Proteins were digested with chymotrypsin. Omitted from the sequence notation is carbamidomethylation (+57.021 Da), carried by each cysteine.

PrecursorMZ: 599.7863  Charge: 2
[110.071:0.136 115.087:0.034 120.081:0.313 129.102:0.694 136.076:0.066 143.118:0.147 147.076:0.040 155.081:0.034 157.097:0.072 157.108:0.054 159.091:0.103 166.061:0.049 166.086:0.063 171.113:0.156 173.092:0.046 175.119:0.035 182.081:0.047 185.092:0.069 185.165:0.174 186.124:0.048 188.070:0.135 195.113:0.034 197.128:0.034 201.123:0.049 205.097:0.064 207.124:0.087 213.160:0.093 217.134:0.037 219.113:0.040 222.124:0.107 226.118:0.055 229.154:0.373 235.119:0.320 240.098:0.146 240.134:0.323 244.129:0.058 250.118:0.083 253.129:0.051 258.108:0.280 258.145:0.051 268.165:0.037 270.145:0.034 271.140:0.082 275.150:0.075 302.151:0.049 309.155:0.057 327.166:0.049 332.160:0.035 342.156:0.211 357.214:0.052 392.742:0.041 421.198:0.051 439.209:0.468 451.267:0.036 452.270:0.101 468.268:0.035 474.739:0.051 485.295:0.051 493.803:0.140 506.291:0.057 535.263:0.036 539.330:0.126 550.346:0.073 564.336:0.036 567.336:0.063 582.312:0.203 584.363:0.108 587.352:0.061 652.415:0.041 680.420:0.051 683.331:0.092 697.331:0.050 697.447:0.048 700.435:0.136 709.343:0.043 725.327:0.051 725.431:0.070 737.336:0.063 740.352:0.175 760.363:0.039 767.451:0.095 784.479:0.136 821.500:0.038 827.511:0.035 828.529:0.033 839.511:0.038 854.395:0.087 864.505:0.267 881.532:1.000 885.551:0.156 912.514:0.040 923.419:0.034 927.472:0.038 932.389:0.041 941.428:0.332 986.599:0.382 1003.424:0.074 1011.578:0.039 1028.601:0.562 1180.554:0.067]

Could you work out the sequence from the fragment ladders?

The precursor's neutral mass is 1197.558 Da, given m/z 599.7863 and charge 2+.

y ladder, read from the C-terminal end, beginning with water plus a proton (19.018):
y1 205.097: +186.079 = W
y2 342.156: +137.059 = H
y3 439.209: +97.053 = P
y5 683.331: +244.122 = a gap that may be F + P, or L/I + M (this step gives no order)
y6 740.352: +57.021 = G
y7 854.395: +114.043 = N
y8 941.428: +87.033 = S
Subtracting the last y ion from MH+: 257.14 = a gap that may be E + K, or R + T (this step gives no order)

The b ladder begins at 1.007 (a proton) and is read from the N-terminus:
b2 258.145: +257.138 = a gap that may be E + K, or R + T (this step gives no order)
b? 760.363: +502.218 = residues left unassigned
Subtract the last b ion from the whole peptide (MH+, less water): 420.19 = residues left unassigned

Putting the steps together: [257.138 Da]SNG[244.122 Da]PHW. This is not a full sequence.

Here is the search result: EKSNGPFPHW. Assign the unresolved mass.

Gap 257.138 -> EK (257.138)
Gap 244.122 -> PF (244.121)
Whole peptide: calculated 1197.557 Da, measured 1197.558.

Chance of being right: 0.99
What each peak is:
ion	m/z
immonium H	110.071
immonium F	120.081
immonium W	159.091
y1	205.097
b2-H2O	240.134
b2	258.145
internal-GPF	302.151
b3-H2O	327.166
y2	342.156
y3-H2O	421.198
y3	439.209
y9++	535.263
y5	683.331
y6	740.352
b7	760.363
y7	854.395
y8-H2O	923.419
y8	941.428